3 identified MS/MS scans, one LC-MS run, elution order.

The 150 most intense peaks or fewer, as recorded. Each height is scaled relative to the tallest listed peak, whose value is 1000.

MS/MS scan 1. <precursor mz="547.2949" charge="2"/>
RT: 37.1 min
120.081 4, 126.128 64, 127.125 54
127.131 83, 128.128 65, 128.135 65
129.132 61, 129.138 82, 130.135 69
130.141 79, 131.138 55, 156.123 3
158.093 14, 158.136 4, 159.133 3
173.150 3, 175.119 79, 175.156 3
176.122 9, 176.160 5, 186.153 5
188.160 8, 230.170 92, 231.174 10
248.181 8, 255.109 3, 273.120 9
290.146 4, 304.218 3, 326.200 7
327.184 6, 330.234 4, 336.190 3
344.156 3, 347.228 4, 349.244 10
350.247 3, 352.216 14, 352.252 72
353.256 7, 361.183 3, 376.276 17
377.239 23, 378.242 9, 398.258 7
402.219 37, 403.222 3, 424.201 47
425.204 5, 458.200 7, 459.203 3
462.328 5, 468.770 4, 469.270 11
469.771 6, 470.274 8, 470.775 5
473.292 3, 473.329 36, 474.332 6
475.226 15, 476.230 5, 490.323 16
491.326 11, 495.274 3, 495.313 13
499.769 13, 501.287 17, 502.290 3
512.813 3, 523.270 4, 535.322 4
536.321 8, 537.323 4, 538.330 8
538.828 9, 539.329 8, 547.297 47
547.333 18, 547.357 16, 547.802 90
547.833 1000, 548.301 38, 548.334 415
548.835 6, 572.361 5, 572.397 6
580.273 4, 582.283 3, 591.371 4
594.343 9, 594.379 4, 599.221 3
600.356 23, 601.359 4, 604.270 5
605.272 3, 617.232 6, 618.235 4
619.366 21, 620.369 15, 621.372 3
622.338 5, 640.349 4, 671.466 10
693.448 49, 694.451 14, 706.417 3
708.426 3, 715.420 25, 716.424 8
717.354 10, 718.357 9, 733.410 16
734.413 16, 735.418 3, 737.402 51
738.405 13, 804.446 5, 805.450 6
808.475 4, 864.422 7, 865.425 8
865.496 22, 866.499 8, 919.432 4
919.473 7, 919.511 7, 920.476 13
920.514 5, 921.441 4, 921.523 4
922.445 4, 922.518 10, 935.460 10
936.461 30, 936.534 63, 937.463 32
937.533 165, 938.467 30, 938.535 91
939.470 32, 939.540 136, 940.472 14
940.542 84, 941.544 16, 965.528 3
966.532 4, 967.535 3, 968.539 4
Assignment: [TMT6plex]-FIENADR
Conf.: 99%
Competing matches: none found
Fragment annotation: 120.081 (imm F), 126.128 (tag reporter), 127.125 (tag reporter), 127.131 (tag reporter), 128.128 (tag reporter), 128.135 (tag reporter), 129.132 (tag reporter), 129.138 (tag reporter), 130.135 (tag reporter), 130.141 (tag reporter), 131.138 (tag reporter), 158.093 (y1-17), 175.119 (y1), 176.122 (y1 iso1), 230.170 (intact tag), 231.174 (intact tag iso1), 273.120 (y2-17), 290.146 (y2), 344.156 (y3-17), 349.244 (a1), 350.247 (a1 iso1), 361.183 (y3), 377.239 (b1), 378.242 (b1 iso1), 458.200 (y4-17), 459.203 (y4-17 iso1), 462.328 (a2), 475.226 (y4), 476.230 (y4 iso1), 490.323 (b2), 547.297 (prec^2), 591.371 (a3), 604.270 (y5), 605.272 (y5 iso1), 619.366 (b3), 620.369 (b3 iso1), 621.372 (b3 iso2), 717.354 (y6), 718.357 (y6 iso1), 733.410 (b4), 804.446 (b5), 919.473 (b6)

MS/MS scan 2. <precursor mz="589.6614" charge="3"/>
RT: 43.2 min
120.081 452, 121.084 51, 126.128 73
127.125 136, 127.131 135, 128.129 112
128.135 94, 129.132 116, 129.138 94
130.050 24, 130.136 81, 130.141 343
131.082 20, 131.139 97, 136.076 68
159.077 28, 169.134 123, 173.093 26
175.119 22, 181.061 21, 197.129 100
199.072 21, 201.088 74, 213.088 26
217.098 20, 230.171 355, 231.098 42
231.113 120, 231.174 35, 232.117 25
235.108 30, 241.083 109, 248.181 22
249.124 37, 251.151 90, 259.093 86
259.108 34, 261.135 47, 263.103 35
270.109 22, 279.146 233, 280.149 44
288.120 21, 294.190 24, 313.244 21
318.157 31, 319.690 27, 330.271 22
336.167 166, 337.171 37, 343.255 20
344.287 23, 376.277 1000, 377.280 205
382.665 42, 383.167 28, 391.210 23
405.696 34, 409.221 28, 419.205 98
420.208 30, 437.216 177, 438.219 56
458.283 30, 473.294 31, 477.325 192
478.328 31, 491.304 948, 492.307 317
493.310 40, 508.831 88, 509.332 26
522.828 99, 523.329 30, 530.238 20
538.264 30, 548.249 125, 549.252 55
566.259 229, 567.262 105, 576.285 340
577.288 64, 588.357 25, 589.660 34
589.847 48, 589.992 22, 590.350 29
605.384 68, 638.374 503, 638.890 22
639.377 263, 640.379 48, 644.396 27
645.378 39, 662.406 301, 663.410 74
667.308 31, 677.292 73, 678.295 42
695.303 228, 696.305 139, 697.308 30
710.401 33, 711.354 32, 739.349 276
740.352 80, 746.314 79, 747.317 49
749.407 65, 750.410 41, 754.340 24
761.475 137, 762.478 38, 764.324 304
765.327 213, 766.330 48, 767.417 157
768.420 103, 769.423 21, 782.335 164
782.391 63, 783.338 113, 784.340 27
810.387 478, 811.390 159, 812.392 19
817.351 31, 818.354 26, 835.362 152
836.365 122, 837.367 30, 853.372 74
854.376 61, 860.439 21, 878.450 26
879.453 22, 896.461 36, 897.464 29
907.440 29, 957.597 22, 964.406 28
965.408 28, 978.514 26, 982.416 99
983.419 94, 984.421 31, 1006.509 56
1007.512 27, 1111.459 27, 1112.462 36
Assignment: [TMT6plex]-SSGDYAPVVGQTK[TMT6plex]
Conf.: 99%
Competing matches: none found
Fragment annotation: 126.128 (tag reporter), 127.125 (tag reporter), 127.131 (tag reporter), 128.129 (tag reporter), 128.135 (tag reporter), 129.132 (tag reporter), 129.138 (tag reporter), 130.136 (tag reporter), 130.141 (tag reporter), 131.139 (tag reporter), 136.076 (imm Y), 230.171 (intact tag), 231.174 (intact tag iso1), 294.190 (y3-18^2), 376.277 (y1), 377.280 (y1 iso1), 477.325 (y2), 478.328 (y2 iso1), 576.285 (b4), 577.288 (b4 iso1), 589.660 (prec^3), 589.992 (prec^3 iso1), 605.384 (y3), 644.396 (y4-18), 645.378 (y4-17), 662.406 (y4), 663.410 (y4 iso1), 711.354 (a5), 739.349 (b5), 740.352 (b5 iso1), 761.475 (y5), 762.478 (y5 iso1), 782.391 (a6), 810.387 (b6), 811.390 (b6 iso1), 812.392 (b6 iso2), 907.440 (b7), 957.597 (y7), 978.514 (a8), 1006.509 (b8), 1007.512 (b8 iso1)

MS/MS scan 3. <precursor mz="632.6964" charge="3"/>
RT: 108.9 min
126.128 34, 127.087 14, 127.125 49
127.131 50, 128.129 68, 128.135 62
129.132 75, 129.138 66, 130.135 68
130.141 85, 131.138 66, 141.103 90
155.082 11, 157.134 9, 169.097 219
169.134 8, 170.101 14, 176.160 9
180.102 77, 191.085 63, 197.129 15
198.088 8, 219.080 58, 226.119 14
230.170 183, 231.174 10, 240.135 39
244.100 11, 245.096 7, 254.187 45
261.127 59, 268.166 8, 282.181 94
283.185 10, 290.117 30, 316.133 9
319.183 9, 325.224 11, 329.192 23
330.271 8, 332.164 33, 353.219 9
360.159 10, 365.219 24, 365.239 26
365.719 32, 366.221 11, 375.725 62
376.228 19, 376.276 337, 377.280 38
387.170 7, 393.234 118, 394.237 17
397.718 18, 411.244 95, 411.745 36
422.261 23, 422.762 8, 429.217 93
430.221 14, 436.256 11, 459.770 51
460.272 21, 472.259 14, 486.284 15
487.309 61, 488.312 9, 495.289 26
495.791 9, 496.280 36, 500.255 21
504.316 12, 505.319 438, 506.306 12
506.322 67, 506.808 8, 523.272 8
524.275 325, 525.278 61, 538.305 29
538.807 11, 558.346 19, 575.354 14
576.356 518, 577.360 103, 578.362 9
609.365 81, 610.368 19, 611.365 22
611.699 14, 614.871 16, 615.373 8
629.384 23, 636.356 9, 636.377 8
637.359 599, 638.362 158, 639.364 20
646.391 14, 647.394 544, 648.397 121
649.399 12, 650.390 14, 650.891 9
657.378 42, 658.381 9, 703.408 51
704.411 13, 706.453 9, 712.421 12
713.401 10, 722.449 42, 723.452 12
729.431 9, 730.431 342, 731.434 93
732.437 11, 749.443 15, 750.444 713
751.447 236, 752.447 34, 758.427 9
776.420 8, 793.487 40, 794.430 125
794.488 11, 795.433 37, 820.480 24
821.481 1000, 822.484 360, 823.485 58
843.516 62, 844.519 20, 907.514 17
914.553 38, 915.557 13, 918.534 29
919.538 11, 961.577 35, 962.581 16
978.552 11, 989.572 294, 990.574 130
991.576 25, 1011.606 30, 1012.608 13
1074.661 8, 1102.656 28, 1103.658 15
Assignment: [TMT6plex]-YMILAPAIM[Oxidation]AAEK[TMT6plex]
Conf.: 99%
Competing matches: none found
Fragment annotation: 126.128 (tag reporter), 127.125 (tag reporter), 127.131 (tag reporter), 128.129 (tag reporter), 128.135 (tag reporter), 129.132 (tag reporter), 129.138 (tag reporter), 130.135 (tag reporter), 130.141 (tag reporter), 131.138 (tag reporter), 141.103 (internal-AP-28), 169.097 (internal-AP), 170.101 (internal-AP iso1), 191.085 (internal-M[Oxidation]A-28), 219.080 (internal-M[Oxidation]A), 230.170 (intact tag), 231.174 (intact tag iso1), 240.135 (internal-APA), 261.127 (internal-IM[Oxidation]), 282.181 (internal-LAP), 283.185 (internal-LAP iso1), 290.117 (internal-M[Oxidation]AA), 332.164 (internal-AIM[Oxidation]), 353.219 (internal-LAPA), 365.239 (a1), 365.719 (y5-64^2), 366.221 (y5-64^2 iso1), 376.276 (y1), 377.280 (y1 iso1), 393.234 (b1), 394.237 (b1 iso1), 397.718 (y5^2), 429.217 (internal-PAIM[Oxidation]), 430.221 (internal-PAIM[Oxidation] iso1), 487.309 (y2-18), 488.312 (y2-18 iso1), 496.280 (a2), 500.255 (internal-PAIM[Oxidation]A), 505.319 (y2), 506.306 (y8-64^2), 506.322 (y2 iso1), 506.808 (y8-64^2 iso1), 524.275 (b2), 525.278 (b2 iso1), 538.305 (y8^2), 538.807 (y8^2 iso1), 558.346 (y3-18), 576.356 (y3), 577.360 (y3 iso1), 578.362 (y3 iso2), 609.365 (a3), 610.368 (a3 iso1), 611.365 (prec-64^3), 611.699 (prec-64^3 iso1), 629.384 (y4-18), 637.359 (b3), 638.362 (b3 iso1), 639.364 (b3 iso2), 647.394 (y4), 648.397 (y4 iso1), 649.399 (y4 iso2), 722.449 (a4), 723.452 (a4 iso1), 730.431 (y5-64), 731.434 (y5-64 iso1), 732.437 (y5-64 iso2), 750.444 (b4), 751.447 (b4 iso1), 752.447 (b4 iso2), 776.420 (y5-18), 793.487 (a5), 794.430 (y5), 794.488 (a5 iso1), 795.433 (y5 iso1), 821.481 (b5), 822.484 (b5 iso1), 823.485 (b5 iso2), 843.516 (y6-64), 844.519 (y6-64 iso1), 907.514 (y6), 914.553 (y7-64), 915.557 (y7-64 iso1), 918.534 (b6), 919.538 (b6 iso1), 961.577 (a7), 962.581 (a7 iso1), 978.552 (y7), 989.572 (b7), 990.574 (b7 iso1), 991.576 (b7 iso2), 1011.606 (y8-64), 1012.608 (y8-64 iso1), 1074.661 (a8), 1102.656 (b8), 1103.658 (b8 iso1)

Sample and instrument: The biological material was derived from Drosophila melanogaster. Sample details: run type: fraction series; strain: w1118; material: thorax (skeletal muscle), male; mixed conditions: age 1 week and 8 weeks; fraction: 15. Digest: trypsin. Acquired on Orbitrap Fusion with HCD.